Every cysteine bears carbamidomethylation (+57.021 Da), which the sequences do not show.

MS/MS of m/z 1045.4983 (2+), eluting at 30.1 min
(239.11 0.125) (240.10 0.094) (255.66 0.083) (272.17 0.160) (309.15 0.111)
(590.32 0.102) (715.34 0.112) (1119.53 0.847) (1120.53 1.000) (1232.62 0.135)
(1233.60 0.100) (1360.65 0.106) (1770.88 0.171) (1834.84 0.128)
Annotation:
* 1120.53 = y10 iso1
* 1119.53 = y10
* 1232.62 = y11
* 239.11 = b2-18
* 715.34 = int(PTQM[Oxidation]QL)
* 1360.65 = y12
* 590.32 = y5
* 240.10 = b2-17
Putative peptide: QQPTQM[Oxidation]QLPSTEDVNTTR
Probability: 60%
Other possibilities: none in contention

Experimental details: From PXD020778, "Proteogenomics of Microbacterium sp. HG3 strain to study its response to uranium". The sample was taken from Microbacterium sp. Conditions of this sample: strain: HG3. The sample was digested using trypsin. Mass spectrometer: Q Exactive HF.